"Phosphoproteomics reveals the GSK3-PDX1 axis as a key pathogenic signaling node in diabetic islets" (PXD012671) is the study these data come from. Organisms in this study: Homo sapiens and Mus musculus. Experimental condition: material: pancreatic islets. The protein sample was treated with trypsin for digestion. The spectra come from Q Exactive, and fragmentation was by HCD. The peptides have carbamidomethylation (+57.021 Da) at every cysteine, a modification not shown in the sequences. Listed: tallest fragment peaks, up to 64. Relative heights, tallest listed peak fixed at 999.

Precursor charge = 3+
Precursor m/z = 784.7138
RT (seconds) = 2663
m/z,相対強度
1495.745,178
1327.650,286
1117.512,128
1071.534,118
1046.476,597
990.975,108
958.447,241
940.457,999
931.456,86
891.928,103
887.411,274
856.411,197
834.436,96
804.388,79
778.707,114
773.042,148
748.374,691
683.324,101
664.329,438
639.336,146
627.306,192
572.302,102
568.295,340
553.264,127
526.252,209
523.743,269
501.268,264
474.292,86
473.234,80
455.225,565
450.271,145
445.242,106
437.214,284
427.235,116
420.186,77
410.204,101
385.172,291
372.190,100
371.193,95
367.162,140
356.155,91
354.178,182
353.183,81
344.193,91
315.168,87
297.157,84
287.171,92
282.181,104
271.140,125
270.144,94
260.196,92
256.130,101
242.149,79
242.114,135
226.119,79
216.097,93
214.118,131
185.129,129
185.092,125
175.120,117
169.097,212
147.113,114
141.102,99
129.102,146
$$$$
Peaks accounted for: 175.120 = y1 +R, 568.295 = y4 +HQQ, 683.324 = y5 +D, 1046.476 = y8 +PHE, 523.743 = y8(2+), 1117.512 = y9 +A, 1327.650 = y11 +PL, 664.329 = y11(2+), 1495.745 = y13 +PA, 748.374 = y13(2+), 856.411 = y15(2+) +SE, 891.928 = y16(2+) +A, 940.457 = y17(2+) +P, 990.975 = y18(2+) +T, 214.118 = b3 +GGV, 271.140 = b4 +G, 372.190 = b5 +T, 473.234 = b6 +T, 804.388 = y14-NH3(2+), 931.456 = y17-H2O(2+), 354.178 = b5-H2O, 455.225 = b6-H2O, 344.193 = a5, 445.242 = a6, 778.707 = p-H2O(3+), 141.102 = int. PA-CO, 169.097 = int. PA, 185.129 = int. LA, 256.130 = int. PAS, 270.144 = int. TPA, 282.181 = int. APL, 315.168 = int. GVGT, 371.193 = int. TTPA, 385.172 = int. PASE, 450.271 = int. PAPLA, 553.264 = int. PASEPA
Sequences that fit:
#1 GGVGTTPASEPAPLAPHEDHQQR (0.99)
Explained intensity: 67%
Cleavages seen: 13 of 22
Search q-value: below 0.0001
Protein match: Calmin (CLMN, Q96JQ2)
Protein positions: 803-825
Observed mass: 2351.120 Da
Order taken from the database: G1-V3, S9-E10, P11-A12, P13-L14, P16-E18, H20-Q22